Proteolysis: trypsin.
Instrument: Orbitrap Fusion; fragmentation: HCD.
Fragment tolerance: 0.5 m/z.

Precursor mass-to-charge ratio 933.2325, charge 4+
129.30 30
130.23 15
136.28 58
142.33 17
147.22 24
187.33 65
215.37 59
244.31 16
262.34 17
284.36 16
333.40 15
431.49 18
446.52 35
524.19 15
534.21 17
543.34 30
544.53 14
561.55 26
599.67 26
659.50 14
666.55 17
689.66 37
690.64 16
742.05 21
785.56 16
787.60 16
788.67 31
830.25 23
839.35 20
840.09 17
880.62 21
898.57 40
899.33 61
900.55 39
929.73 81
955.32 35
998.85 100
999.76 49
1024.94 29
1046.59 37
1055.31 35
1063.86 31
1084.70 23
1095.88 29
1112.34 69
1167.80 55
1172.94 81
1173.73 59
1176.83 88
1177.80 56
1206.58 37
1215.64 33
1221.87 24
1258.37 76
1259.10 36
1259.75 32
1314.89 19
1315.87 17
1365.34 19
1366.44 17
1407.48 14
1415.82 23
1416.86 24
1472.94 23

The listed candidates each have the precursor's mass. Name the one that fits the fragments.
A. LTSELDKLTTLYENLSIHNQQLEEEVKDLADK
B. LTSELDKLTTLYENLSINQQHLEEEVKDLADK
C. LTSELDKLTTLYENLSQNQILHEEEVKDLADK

The answer is A. The matched b and y ions number 37 for A, 35 for B and 32 for C.

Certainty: 99%
Interpreted peaks: 147.22 y1, 262.34 y2, 333.40 y3, 446.52 y4, 561.55 y5, 689.66 y6, 788.67 y7, 1046.59 y9, 524.19 y9^2+, 1416.86 y12, 830.25 y14^2+, 898.57 y15^2+, 955.32 y16^2+, 998.85 y17^2+, 1055.31 y18^2+, 1112.34 y19^2+, 742.05 y19^3+, 1176.83 y20^2+, 1258.37 y21^2+, 839.35 y21^3+, 1314.89 y22^2+, 1365.34 y23^2+, 1415.82 y24^2+, 1024.94 y26^3+, 1172.94 y30^3+, 1206.58 y31^3+, 215.37 b2, 431.49 b4, 659.50 b6, 787.60 b7, 1215.64 b11, 1221.87 b21^2+, 1095.88 b28^3+, 129.30 y1-H2O, 244.31 y2-H2O, 284.36 b3-H2O, 187.33 a2, 1084.70 b10-H2O or b19-H2O^2+, 136.28 imm. Y, 690.64 y6 M+1